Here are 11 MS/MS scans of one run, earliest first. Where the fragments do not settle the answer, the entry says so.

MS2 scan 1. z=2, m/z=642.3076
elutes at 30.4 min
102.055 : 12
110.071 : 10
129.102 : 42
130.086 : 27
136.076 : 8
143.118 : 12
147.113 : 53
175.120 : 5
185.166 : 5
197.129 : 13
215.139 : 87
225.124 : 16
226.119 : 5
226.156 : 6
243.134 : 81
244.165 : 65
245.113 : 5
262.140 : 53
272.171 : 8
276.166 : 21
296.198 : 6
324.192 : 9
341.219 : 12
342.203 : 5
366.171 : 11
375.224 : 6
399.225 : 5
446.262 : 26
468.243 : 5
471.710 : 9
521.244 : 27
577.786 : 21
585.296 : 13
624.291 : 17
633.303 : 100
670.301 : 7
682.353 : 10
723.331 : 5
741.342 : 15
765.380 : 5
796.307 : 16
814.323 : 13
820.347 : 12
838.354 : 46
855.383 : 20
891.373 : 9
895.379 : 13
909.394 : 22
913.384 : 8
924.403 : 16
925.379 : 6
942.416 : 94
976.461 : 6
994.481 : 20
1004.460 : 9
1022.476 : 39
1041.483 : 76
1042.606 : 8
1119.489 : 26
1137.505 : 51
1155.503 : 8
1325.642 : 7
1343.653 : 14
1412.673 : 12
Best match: ELVSNASDALDK, carrying a sodium ion in place of a proton (+21.982 Da) at an undetermined site, 90%
Species: Sordaria macrospora
Labelled peaks: 102.055 (a_1), 129.102 (y_1-H2O), 130.086 (y_1-NH3), 147.113 (y_1), 215.139 (a_2), 225.124 (b_2-H2O), 243.134 (b_2), 245.113 (y_2-NH3), 262.140 (y_2), 324.192 (b_3-H2O), 342.203 (b_3), 375.224 (y_3), 446.262 (y_4), 471.710 (y_9++), 521.244 (y_10++), 577.786 (y_11++), 633.303 (precursor-H2O++), 670.301 (y_6), 723.331 (y_7-H2O), 741.342 (y_7), 820.347 (b_8-H2O), 838.354 (b_8), 855.383 (y_8), 909.394 (b_9), 924.403 (y_9-H2O), 942.416 (y_9), 994.481 (a_10), 1004.460 (b_10-H2O), 1022.476 (b_10), 1041.483 (y_10), 1119.489 (b_11-H2O), 1137.505 (b_11)

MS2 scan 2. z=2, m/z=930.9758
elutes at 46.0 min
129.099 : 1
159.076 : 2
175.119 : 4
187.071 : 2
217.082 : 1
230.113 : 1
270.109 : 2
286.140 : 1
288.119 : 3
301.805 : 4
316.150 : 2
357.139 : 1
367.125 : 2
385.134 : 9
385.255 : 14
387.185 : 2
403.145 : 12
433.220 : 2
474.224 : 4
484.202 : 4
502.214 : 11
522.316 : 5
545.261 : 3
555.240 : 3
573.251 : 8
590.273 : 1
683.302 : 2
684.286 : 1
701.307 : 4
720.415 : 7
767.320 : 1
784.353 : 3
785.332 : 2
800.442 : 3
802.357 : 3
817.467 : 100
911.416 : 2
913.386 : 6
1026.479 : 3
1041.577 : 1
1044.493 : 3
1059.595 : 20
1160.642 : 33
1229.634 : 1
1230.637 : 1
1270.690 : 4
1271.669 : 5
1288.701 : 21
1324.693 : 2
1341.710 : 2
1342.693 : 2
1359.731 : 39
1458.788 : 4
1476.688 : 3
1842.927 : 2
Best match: N(+0.98)ATDVAQTELPPTHPIR, 98%
Backbone bonds with an ion: 12 of 16
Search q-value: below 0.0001
Species: Sordaria macrospora
Order taken from the database: N1-A2, E9-L10, P12-T13, P15-I16
Labelled peaks: 159.076 (a_2), 175.119 (y_1), 187.071 (b_2), 217.082 (internal TD), 230.113 (internal QT), 270.109 (b_3-H2O), 286.140 (internal DVA), 288.119 (b_3), 316.150 (internal TDV), 385.134 (b_4-H2O), 385.255 (y_3), 387.185 (internal ATDV), 403.145 (b_4), 433.220 (internal PPTH), 484.202 (b_5-H2O), 502.214 (b_5), 522.316 (y_4), 555.240 (b_6-H2O), 573.251 (b_6), 683.302 (b_7-H2O), 684.286 (b_7-NH3), 701.307 (b_7), 720.415 (y_6), 784.353 (b_8-H2O), 785.332 (b_8-NH3), 800.442 (y_7-NH3), 802.357 (b_8), 817.467 (y_7), 913.386 (b_9-H2O), 1026.479 (b_10-H2O), 1041.577 (y_9-H2O), 1044.493 (b_10), 1059.595 (y_9), 1160.642 (y_10), 1270.690 (y_11-H2O), 1271.669 (y_11-NH3), 1288.701 (y_11), 1359.731 (y_12), 1476.688 (b_14)

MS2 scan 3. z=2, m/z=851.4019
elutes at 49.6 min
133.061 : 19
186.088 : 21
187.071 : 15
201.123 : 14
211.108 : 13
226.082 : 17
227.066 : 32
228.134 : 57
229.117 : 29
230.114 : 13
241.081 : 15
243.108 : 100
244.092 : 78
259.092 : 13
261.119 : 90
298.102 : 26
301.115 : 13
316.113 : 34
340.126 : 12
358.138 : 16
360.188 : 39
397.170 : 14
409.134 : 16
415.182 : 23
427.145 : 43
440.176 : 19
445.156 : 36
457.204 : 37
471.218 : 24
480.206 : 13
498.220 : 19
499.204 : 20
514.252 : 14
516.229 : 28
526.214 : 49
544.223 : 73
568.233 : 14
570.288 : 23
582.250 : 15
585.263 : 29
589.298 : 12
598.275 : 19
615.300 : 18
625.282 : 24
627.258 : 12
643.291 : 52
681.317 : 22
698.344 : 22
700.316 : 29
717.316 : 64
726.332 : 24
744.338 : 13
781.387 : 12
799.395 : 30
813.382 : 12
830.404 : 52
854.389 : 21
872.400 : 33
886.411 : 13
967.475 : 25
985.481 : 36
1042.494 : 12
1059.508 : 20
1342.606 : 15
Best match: EGEEVVTQIGDGQVQN, 99%
Backbone bonds with an ion: 12 of 15
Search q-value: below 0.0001
Species: Sordaria macrospora
Peptide ends: one end was not made by the enzyme
Order taken from the database: E1-G2, D11-Q13
Labelled peaks: 133.061 (y_1), 186.088 (internal GQ), 187.071 (b_2), 201.123 (internal VT), 211.108 (internal EV-H2O), 228.134 (internal QV), 229.117 (internal EV), 230.114 (internal TQ), 241.081 (internal EE-H2O), 243.108 (y_2-H2O), 244.092 (y_2-NH3), 259.092 (internal EE), 261.119 (y_2), 298.102 (b_3-H2O), 301.115 (internal DGQ), 316.113 (b_3), 358.138 (internal GDGQ), 360.188 (y_3), 415.182 (internal GEEV), 427.145 (b_4-H2O), 445.156 (b_4), 471.218 (y_4-NH3), 516.229 (a_5), 526.214 (b_5-H2O), 544.223 (b_5), 615.300 (a_6), 625.282 (b_6-H2O), 643.291 (b_6), 717.316 (y_7), 726.332 (b_7-H2O), 744.338 (b_7), 830.404 (y_8), 854.389 (b_8-H2O), 872.400 (b_8), 967.475 (b_9-H2O), 985.481 (b_9), 1042.494 (b_10), 1059.508 (y_10), 1342.606 (b_13)

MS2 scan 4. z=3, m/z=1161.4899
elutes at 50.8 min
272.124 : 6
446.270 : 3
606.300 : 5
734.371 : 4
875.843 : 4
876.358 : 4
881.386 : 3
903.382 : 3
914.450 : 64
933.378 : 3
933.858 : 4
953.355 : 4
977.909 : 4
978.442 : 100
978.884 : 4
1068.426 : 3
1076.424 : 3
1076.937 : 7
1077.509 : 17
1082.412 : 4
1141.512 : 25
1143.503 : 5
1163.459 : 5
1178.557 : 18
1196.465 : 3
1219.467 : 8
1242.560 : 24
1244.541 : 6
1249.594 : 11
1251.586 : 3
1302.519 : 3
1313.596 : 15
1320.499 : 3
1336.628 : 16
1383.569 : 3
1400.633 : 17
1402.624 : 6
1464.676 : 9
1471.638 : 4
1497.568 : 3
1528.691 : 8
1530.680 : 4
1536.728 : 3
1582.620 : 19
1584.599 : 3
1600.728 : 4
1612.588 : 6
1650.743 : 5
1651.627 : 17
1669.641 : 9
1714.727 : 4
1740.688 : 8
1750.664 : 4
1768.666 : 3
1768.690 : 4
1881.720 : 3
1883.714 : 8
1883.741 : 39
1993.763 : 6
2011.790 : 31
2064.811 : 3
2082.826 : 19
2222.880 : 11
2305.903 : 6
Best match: (+43.01)-SAANDDAQHEHTFDSVDAGASATYPM(+15.99)QC(+57.02)SALR, 80%
Labelled peaks: 446.270 (y_4), 606.300 (y_5), 734.371 (y_6), 875.843 (b_16-H2O++), 876.358 (b_16-NH3++), 881.386 (y_7), 914.450 (y_8-CH4SO), 933.378 (b_17-H2O++), 933.858 (b_17-NH3++), 953.355 (b_9), 977.909 (b_18++), 978.442 (y_8), 1076.424 (b_21-H2O++), 1076.937 (b_21-NH3++), 1077.509 (y_9-CH4SO), 1082.412 (b_10), 1141.512 (y_9), 1178.557 (y_10-CH4SO), 1219.467 (b_11), 1242.560 (y_10), 1249.594 (y_11-CH4SO), 1302.519 (b_12-H2O), 1313.596 (y_11), 1320.499 (b_12), 1336.628 (y_12-CH4SO), 1400.633 (y_12), 1464.676 (y_14-CH4SO), 1471.638 (y_13), 1528.691 (y_14), 1582.620 (b_14), 1650.743 (y_16-CH4SO), 1651.627 (b_15-H2O), 1669.641 (b_15), 1714.727 (y_16), 1768.690 (b_16), 1883.741 (b_17), 1993.763 (b_19-H2O), 2011.790 (b_19), 2064.811 (b_20-H2O), 2082.826 (b_20), 2222.880 (b_22-H2O)

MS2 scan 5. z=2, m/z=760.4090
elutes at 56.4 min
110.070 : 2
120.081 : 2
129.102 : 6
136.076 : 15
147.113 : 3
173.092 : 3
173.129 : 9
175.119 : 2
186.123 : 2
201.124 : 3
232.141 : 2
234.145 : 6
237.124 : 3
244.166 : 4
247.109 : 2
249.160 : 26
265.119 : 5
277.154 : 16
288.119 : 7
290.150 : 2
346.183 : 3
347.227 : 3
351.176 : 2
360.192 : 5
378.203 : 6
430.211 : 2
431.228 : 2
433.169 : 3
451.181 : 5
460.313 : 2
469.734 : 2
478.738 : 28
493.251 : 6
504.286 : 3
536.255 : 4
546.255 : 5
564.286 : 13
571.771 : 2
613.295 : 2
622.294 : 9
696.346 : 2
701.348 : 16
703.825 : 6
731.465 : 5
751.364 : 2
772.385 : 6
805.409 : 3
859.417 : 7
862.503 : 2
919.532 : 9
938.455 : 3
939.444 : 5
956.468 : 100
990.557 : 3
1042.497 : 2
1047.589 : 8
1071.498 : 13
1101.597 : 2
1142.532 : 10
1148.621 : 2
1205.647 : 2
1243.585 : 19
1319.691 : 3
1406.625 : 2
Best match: SLGGGTGAGMGTLLISK, 90%
Backbone bonds with an ion: 12 of 16
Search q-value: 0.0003
Peptide ends: one end was not made by the enzyme
Order taken from the database: S1-L2, G11-L13
Labelled peaks: 129.102 (y_1-H2O), 147.113 (y_1), 173.129 (a_2), 201.124 (b_2), 234.145 (y_2), 347.227 (y_3), 460.313 (y_4), 731.465 (y_7), 862.503 (y_8), 919.532 (y_9), 990.557 (y_10), 1042.497 (b_13-H2O), 1047.589 (y_11), 1148.621 (y_12), 1205.647 (y_13), 1319.691 (y_15)

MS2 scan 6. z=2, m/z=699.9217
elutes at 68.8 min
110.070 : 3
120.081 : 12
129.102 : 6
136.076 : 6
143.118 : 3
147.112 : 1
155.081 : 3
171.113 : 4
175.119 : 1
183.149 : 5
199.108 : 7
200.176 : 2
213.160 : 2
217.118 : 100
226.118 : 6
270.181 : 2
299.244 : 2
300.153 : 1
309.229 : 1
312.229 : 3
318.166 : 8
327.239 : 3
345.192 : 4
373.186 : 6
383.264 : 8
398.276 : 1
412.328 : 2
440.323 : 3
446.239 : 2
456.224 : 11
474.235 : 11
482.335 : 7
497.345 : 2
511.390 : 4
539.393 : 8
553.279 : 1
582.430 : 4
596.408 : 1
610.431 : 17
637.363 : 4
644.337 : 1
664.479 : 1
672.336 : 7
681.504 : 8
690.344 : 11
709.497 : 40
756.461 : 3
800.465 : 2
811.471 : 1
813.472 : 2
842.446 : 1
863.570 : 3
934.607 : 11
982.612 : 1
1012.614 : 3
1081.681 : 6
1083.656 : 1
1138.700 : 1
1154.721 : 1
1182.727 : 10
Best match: KVVLVAVPGAFTPT, 99%
Backbone bonds with an ion: 9 of 13
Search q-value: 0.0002
Species: Sordaria macrospora
Peptide ends: one end was not made by the enzyme
Order taken from the database: K1-V3, P8-G9, P13-T14
Labelled peaks: 120.081 (imm. F), 143.118 (internal VA-CO), 155.081 (internal PG), 171.113 (internal VA), 199.108 (y_2-H2O), 200.176 (a_2), 213.160 (internal VL), 217.118 (y_2), 226.118 (internal PGA), 270.181 (internal VAV), 299.244 (a_3), 300.153 (y_3-H2O), 309.229 (b_3-H2O), 312.229 (internal VVL), 318.166 (y_3), 327.239 (b_3), 373.186 (internal PGAF), 383.264 (internal VLVA), 412.328 (a_4), 440.323 (b_4), 474.235 (internal PGAFT), 539.393 (b_5), 582.430 (a_6), 610.431 (b_6), 672.336 (y_7-H2O), 681.504 (a_7), 690.344 (y_7), 709.497 (b_7), 842.446 (y_9-H2O), 863.570 (b_9), 934.607 (b_10), 1081.681 (b_11), 1182.727 (b_12)

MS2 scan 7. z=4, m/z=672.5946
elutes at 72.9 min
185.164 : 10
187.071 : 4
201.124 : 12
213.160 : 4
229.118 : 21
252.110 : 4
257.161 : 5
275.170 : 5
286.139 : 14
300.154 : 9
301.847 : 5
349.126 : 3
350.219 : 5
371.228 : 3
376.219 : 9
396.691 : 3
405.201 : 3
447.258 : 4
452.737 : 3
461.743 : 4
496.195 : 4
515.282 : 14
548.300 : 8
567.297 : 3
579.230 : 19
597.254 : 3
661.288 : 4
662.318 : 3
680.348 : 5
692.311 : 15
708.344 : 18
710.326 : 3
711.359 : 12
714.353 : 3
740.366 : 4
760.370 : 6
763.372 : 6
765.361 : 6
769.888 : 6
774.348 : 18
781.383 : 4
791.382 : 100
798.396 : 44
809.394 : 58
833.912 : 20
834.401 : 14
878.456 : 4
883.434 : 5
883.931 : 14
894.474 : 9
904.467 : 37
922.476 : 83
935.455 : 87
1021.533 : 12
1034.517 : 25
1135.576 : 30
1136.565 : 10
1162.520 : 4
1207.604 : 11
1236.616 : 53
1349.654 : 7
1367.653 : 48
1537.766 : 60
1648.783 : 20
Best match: VIHD(-18.01)NFTIVEGLMTTVHSYTATQK, 85%
Backbone bonds with an ion: 19 of 23
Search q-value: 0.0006
Species: Sordaria macrospora
Order taken from the database: V1-I2, D4-F6, Q23-K24
Labelled peaks: 185.164 (a_2), 187.071 (internal EG), 201.124 (internal TV), 213.160 (b_2), 229.118 (internal VE), 257.161 (y_2-H2O), 275.170 (y_2), 286.139 (internal VEG), 300.154 (internal EGL), 349.126 (internal HD(-18.01)N), 350.219 (b_3), 376.219 (y_3), 396.691 (b_7-NH3++), 405.201 (b_7++), 447.258 (y_4), 452.737 (b_8-H2O++), 461.743 (b_8++), 496.195 (internal HD(-18.01)NF), 548.300 (y_5), 680.348 (a_6), 708.344 (b_6), 711.359 (y_6), 760.370 (y_14-H2O++), 781.383 (y_7-NH3), 791.382 (b_7-H2O), 798.396 (y_7), 809.394 (b_7), 833.912 (y_15++), 883.434 (y_16++), 904.467 (b_8-H2O), 922.476 (b_8), 935.455 (y_8), 1021.533 (b_9), 1034.517 (y_9), 1135.576 (y_10), 1207.604 (b_11), 1236.616 (y_11), 1349.654 (y_12-H2O), 1367.653 (y_12), 1537.766 (y_14), 1648.783 (y_15-H2O)

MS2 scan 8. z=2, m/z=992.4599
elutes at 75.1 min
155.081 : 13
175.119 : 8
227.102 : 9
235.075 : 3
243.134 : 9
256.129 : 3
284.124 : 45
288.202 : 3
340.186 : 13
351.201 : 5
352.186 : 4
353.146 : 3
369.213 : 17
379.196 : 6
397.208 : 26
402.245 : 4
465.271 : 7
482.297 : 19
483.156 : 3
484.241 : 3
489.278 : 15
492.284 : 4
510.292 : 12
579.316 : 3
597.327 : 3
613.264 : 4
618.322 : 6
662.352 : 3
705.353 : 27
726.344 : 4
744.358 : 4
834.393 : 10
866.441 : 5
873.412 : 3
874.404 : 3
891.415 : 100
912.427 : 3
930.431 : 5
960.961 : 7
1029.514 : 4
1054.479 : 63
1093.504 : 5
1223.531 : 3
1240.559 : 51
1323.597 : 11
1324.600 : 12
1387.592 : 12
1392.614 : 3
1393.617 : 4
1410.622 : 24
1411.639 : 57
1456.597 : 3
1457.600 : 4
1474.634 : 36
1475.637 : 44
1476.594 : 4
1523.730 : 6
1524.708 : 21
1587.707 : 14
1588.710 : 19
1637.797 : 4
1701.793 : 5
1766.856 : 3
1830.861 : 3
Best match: no reliable match

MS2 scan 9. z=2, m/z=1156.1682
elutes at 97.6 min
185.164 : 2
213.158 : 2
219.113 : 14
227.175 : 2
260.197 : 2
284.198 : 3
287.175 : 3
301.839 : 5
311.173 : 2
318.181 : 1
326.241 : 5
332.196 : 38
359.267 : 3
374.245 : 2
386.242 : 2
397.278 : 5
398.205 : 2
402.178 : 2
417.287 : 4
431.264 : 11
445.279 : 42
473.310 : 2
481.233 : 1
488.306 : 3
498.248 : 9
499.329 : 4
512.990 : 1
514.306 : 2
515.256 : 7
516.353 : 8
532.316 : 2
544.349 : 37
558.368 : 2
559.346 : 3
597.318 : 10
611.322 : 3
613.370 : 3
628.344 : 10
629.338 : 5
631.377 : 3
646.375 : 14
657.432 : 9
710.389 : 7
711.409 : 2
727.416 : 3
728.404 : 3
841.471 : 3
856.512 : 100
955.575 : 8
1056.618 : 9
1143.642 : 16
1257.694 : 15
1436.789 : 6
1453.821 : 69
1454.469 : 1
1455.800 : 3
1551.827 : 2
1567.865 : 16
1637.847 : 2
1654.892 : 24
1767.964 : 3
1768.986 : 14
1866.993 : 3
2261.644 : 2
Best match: AFILVISNPVNSTVPISAEVLK, 99%
Backbone bonds with an ion: 15 of 21
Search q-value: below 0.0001
Species: Sordaria macrospora
Peptide ends: one end was not made by the enzyme
Order taken from the database: A1-F2, P9-V10, N11-S12, T13-V14, P15-I16, L21-K22
Labelled peaks: 185.164 (internal LV-CO), 213.158 (internal LV), 219.113 (b_2), 227.175 (internal IL), 260.197 (y_2), 311.173 (internal NPV), 326.241 (internal ILV), 332.196 (b_3), 359.267 (y_3), 374.245 (internal FIL), 398.205 (internal SNPV), 417.287 (a_4), 445.279 (b_4), 473.310 (internal FILV), 488.306 (y_4), 516.353 (a_5), 544.349 (b_5), 559.346 (y_5), 646.375 (y_6), 657.432 (b_6), 727.416 (y_14++), 841.471 (b_8-NH3), 856.512 (y_8), 1056.618 (y_10), 1257.694 (y_12), 1436.789 (y_14-NH3), 1453.821 (y_14), 1567.865 (y_15), 1654.892 (y_16), 1767.964 (y_17)

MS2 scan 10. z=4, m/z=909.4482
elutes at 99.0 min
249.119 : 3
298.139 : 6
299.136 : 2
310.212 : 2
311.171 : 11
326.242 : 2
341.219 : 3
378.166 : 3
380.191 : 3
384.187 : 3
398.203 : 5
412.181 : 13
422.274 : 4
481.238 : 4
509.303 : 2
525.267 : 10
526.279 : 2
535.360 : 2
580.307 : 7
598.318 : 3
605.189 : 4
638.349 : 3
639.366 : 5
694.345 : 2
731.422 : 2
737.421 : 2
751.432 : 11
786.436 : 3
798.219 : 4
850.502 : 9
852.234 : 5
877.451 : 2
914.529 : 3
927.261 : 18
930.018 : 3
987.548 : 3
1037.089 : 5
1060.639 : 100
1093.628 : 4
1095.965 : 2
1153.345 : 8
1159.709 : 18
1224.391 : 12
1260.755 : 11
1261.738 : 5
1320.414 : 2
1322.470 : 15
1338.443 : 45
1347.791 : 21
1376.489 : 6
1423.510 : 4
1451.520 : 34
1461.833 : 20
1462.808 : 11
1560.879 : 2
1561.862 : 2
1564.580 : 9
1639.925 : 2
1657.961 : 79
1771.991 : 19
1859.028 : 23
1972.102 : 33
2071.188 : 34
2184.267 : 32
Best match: AC(+305.07)AESC(+57.02)PEANILVISNPVNSTVPIVSEIFKK, 85%
Backbone bonds with an ion: 20 of 30
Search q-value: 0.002
Species: Sordaria macrospora
Order taken from the database: A1-C6, P7-E8, P23-I24, S26-E27, F29-K31
Labelled peaks: 298.139 (internal PEA), 299.136 (internal SNP), 310.212 (internal VPI), 311.171 (internal NPV), 326.242 (internal ILV), 341.219 (internal NIL), 398.203 (internal SNPV), 412.181 (internal PEAN), 422.274 (y_3), 525.267 (internal PEANI), 535.360 (y_4), 598.318 (internal PVNSTV), 638.349 (internal PEANIL), 639.366 (internal PIVSEI), 731.422 (y_13++), 751.432 (y_6), 850.502 (y_7), 927.261 (b_6), 930.018 (y_17++), 1060.639 (y_9), 1153.345 (b_8), 1159.709 (y_10), 1224.391 (b_9), 1260.755 (y_11), 1320.414 (b_10-H2O), 1338.443 (b_10), 1347.791 (y_12), 1451.520 (b_11), 1461.833 (y_13), 1560.879 (y_14), 1564.580 (b_12), 1639.925 (y_15-H2O), 1657.961 (y_15), 1771.991 (y_16), 1859.028 (y_17), 1972.102 (y_18), 2071.188 (y_19), 2184.267 (y_20)

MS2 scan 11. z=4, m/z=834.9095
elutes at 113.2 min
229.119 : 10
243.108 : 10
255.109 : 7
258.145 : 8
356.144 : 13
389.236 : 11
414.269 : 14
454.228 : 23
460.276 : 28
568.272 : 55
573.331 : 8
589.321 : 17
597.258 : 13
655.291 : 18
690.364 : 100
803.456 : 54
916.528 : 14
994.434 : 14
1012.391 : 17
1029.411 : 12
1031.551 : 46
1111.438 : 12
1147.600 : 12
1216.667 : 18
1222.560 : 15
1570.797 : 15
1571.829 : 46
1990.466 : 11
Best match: GQSAGNVGDEGGVAPDIQNPEEALDLITEAIEK, 90%
Backbone bonds with an ion: 9 of 32
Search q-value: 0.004
Species: Sordaria macrospora
Peptide ends: one end was not made by the enzyme
Order taken from the database: G1-G12, V13-N19, P20-L24, I31-K33
Labelled peaks: 243.108 (internal QN), 255.109 (b_3-H2O), 258.145 (y_2-H2O), 356.144 (internal PEE), 389.236 (y_3), 454.228 (internal PDIQ), 460.276 (y_4), 568.272 (internal PDIQN), 589.321 (y_5), 597.258 (b_7-NH3), 655.291 (internal PEEALD), 690.364 (y_6), 803.456 (y_7), 916.528 (y_8), 1012.391 (b_12-NH3), 1029.411 (b_12), 1031.551 (y_9), 1111.438 (b_13-NH3), 1570.797 (y_14)

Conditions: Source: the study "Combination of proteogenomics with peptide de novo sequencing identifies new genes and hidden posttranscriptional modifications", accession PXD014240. Sample from Sordaria macrospora. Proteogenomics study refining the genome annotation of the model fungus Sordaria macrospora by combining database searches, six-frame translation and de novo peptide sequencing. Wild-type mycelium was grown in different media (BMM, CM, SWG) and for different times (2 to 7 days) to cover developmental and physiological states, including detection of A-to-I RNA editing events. Mycelium ground in liquid nitrogen, buffer extraction, ethanol precipitation, trypsin or GluC digestion; fractionated peptides on Ultimate 3000 nanoLC with Q Exactive HF, or unfractionated on Orbitrap Fusion Lumos for label-free quantification and PRM; PEAKS searches. Enzymatic digestion was performed using trypsin.